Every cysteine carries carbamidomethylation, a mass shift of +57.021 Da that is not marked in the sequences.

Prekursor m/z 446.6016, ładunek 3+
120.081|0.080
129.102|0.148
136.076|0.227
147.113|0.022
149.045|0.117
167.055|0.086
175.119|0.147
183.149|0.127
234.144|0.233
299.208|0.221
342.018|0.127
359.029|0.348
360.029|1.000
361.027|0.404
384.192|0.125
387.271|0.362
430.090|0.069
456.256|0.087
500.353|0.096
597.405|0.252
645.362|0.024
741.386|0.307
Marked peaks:
mz,ion
175.119,y1
387.271,y3
500.353,y4
597.405,y5
299.208,y5 2+
456.256,b4
741.386,b7
Possible sequences:
1. IRDALGDPILVR (high, 90%)
Modified residues: none
Share of listed intensity explained: 32%
Bond coverage: 5 of 11
From protein: Transcriptional regulator, LysR family (PP_1270, Q88NE2)
Protein positions: 42-53
Observed mass: 1336.783 Da
Residues whose order the peaks leave open: I1-A4, L5-D7, L10-V11

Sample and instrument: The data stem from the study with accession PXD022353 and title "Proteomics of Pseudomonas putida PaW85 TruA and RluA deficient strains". The sample comes from Pseudomonas putida KT2440. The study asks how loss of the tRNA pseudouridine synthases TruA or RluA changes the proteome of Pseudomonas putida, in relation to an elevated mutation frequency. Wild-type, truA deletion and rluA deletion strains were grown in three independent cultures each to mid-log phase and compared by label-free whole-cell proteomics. The sample: strain: PaW85 (KT2440 isogenic); material: whole cells; genotype: wild type; medium: M9 glucose + casamino acids; time: mid-log phase. Protease used: trypsin. Instrument: LTQ Orbitrap XL.